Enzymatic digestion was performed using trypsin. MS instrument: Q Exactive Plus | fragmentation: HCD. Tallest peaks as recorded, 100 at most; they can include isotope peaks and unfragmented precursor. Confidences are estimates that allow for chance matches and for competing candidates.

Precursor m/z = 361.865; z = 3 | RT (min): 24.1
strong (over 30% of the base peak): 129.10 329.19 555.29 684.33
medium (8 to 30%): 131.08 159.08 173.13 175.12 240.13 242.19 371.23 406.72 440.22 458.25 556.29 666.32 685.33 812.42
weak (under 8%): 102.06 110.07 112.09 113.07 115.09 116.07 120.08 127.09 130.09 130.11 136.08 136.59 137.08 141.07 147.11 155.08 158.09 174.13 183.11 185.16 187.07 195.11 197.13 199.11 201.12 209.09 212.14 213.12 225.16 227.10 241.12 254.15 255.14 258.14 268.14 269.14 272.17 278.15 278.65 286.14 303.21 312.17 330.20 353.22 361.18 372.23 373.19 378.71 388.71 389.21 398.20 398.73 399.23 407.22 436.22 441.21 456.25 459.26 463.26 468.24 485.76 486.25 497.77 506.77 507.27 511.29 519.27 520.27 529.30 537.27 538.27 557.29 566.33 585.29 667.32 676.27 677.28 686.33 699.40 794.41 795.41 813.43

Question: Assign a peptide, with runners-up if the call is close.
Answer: ASLKEPEGPR (99%)

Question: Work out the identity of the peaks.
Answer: imm E (102.06) | imm R-NH3 (112.09) | internal GP-CO (127.09) | a2 (131.08) | y2^2 (136.59) | b2-H2O (141.07) | internal GP (155.08) | y1-NH3 (158.09) | b2 (159.08) | internal SL-CO (173.13) | internal SL-CO isotope (174.13) | y1 (175.12) | internal SL-H2O (183.11) | internal EG (187.07) | internal EP-CO (199.11) | internal SL (201.12) | internal EP-H2O (209.09) | internal EP (227.10) | internal KE-H2O (240.13) | internal LK (242.19) | b3-H2O (254.15) | y2-NH3 (255.14) | internal KE (258.14) | y5-H2O^2 (269.14) | y2 (272.17) | y5^2 (278.15) | y5^2 isotope (278.65) | y3-NH3 (312.17) | y3 (329.19) | y3 isotope (330.20) | internal LKE-H2O (353.22) | internal LKE (371.23) | internal LKE isotope (372.23) | y4-H2O (440.22) | y4-NH3 (441.21) | y8^2 (463.26) | y9-H2O^2 (497.77) | y9^2 (506.77) | y9^2 isotope (507.27) | b5-H2O (511.29) | b5 (529.30) | y5-H2O (537.27) | y5-NH3 (538.27) | y5 (555.29) | y5 isotope (556.29) | y5 2nd isotope (557.29) | y6-H2O (666.32) | y6-H2O isotope (667.32) | y6 (684.33) | y6 isotope (685.33) | y6 2nd isotope (686.33)

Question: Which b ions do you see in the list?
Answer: b2 and b5.

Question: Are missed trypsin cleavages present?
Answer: Yes: after K4 (1 in all).

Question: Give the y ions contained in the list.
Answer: y1, y2, y3, y5, y6, y8 and y9.

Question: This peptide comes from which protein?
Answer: Probable cysteine--tRNA ligase, mitochondrial (CARS2, Q9HA77), residues 436 to 445.